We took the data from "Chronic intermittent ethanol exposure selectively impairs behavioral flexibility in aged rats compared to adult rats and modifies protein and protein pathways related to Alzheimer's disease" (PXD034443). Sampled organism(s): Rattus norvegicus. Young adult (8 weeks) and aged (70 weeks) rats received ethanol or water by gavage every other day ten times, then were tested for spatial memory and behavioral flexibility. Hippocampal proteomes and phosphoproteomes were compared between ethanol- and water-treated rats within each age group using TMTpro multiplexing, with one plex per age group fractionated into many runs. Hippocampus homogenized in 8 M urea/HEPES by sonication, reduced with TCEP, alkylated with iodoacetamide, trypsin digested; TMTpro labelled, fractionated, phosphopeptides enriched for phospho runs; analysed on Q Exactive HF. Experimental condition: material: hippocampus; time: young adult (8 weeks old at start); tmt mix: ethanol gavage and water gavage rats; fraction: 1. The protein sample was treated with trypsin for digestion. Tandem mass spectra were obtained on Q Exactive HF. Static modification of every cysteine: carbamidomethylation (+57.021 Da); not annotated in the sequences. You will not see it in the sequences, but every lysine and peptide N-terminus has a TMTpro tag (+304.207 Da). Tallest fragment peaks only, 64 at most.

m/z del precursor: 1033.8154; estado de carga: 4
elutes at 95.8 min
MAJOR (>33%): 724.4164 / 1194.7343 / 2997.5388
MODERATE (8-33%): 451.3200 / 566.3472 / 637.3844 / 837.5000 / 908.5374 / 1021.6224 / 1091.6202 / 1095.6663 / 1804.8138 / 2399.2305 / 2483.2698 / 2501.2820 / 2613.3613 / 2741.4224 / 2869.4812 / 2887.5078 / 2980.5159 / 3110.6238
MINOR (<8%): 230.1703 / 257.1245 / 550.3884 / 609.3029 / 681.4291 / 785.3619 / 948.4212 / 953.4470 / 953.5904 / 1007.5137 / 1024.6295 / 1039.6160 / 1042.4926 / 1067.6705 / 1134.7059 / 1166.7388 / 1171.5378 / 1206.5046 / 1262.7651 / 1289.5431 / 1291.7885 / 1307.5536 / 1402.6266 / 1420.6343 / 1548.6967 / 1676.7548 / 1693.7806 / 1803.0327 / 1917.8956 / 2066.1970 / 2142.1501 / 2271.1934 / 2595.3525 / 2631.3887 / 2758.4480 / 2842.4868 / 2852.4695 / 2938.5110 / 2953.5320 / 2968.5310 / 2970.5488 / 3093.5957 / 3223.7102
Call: KSEAAVPPWVESHDEETIQQQILALSADK (prob. 99%)
Matched intensity: 61%; Backbone bonds with an ion: 18 of 28; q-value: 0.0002; Protein match: Synapse-associated protein 1 (Syap1, A6K2N4); Location: 128-156; Species: Rattus norvegicus; Neutral mass: 4131.232 Da; Residues whose order the peaks leave open: K1-E3, P8-E11, S12-D14, E16-T17, I18-Q20
What each peak is: 1194.73 -> b6; 724.42 -> y4; 1095.67 -> b5; 2483.27 -> b17-H2O; 837.50 -> y5; 908.54 -> y6; 2501.28 -> b17; 451.32 -> y1; 1021.62 -> y7; 637.38 -> y3; 566.35 -> y2; 2980.52 -> b21-H2O; 2142.15 -> b14; 2271.19 -> b15; 1166.74 -> a6; 1134.71 -> y8; 1024.63 -> b4; 2852.47 -> b20-H2O; 1803.03 -> b11; 1291.79 -> b7; 3093.60 -> b22-H2O; 953.59 -> b3; 2938.51 -> y23; 257.12 -> int. QQ; 1067.67 -> a5; 1262.77 -> y9; 609.30 -> int. PPWVE